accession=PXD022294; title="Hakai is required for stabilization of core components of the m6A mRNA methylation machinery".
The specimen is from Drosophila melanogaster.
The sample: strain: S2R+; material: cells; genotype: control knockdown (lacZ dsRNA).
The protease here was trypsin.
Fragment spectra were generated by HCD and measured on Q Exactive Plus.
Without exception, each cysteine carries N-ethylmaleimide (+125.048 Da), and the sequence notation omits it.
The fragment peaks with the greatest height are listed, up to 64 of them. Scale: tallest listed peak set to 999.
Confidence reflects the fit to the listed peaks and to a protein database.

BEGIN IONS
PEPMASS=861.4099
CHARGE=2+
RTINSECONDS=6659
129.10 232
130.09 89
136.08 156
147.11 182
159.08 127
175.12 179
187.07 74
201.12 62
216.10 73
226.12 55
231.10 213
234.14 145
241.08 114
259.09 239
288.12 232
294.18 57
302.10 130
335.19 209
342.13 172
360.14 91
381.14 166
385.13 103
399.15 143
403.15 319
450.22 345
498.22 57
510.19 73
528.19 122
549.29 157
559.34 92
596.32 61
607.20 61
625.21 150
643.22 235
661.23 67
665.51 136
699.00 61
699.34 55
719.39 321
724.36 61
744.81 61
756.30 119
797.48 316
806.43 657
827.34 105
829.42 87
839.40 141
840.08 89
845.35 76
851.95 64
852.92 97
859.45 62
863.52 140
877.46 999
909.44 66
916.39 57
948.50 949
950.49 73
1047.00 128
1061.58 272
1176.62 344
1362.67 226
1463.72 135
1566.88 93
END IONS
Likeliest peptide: EETGEDLAASGLVDTSK
Certainty: 0.99
Alternatives: n/a
Elemental formula: C70H116N18O32 | Calculated mass: 1720.8003 Da | Explained intensity: 73% | Bond coverage: 13 of 16 | Neutral mass: 1720.805 Da
Labelled peaks: 877.46 -> y9; 948.50 -> y10; 806.43 -> y8; 450.22 -> y4; 1176.62 -> y12; 719.39 -> y7; 403.15 -> int(TGED); 1061.58 -> y11; 259.09 -> b2; 643.22 -> b6-H2O; 288.12 -> int(ETG); 129.10 -> y1-H2O; 1362.67 -> y14; 231.10 -> a2; 335.19 -> y3; 147.11 -> y1; 342.13 -> b3-H2O; 549.29 -> y5; 234.14 -> y2; 399.15 -> b4-H2O; 1463.72 -> y15; 302.10 -> int(GED); 159.08 -> int(TG); 528.19 -> b5-H2O; 756.30 -> b7-H2O; 241.08 -> b2-H2O; 827.34 -> b8-H2O; 360.14 -> b3; 130.09 -> y1-NH3; 845.35 -> b8; 187.07 -> int(GE); 216.10 -> int(ASG); 661.23 -> b6; 859.45 -> y9-H2O; 916.39 -> b9